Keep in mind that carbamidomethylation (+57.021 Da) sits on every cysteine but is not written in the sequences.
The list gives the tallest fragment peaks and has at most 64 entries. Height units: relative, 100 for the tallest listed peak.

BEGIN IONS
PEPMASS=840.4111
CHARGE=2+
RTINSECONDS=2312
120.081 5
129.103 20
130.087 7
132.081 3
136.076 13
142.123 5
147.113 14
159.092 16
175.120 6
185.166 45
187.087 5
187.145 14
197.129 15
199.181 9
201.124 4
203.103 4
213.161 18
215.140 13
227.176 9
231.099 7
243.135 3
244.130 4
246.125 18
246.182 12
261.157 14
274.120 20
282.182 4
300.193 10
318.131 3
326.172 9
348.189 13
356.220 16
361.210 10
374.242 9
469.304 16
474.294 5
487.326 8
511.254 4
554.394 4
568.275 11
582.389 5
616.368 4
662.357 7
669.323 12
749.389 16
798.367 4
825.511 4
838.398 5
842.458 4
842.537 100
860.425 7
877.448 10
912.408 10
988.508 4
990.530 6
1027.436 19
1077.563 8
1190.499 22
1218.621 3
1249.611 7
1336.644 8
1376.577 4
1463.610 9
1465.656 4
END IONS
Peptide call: unknown
Measured neutral mass: 1678.808 Da

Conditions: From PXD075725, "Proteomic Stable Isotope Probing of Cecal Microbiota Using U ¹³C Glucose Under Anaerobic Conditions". Sample conditions: organism: mouse cecal microbiota; treatment: 100% U-13C glucose labelling; medium: deoxygenated M9 medium with 0.3 g/L sodium thioglycolate; setting: anaerobic incubation. The sample was digested using trypsin. Peptides were fragmented with HCD and the spectra were recorded on Orbitrap Fusion Lumos.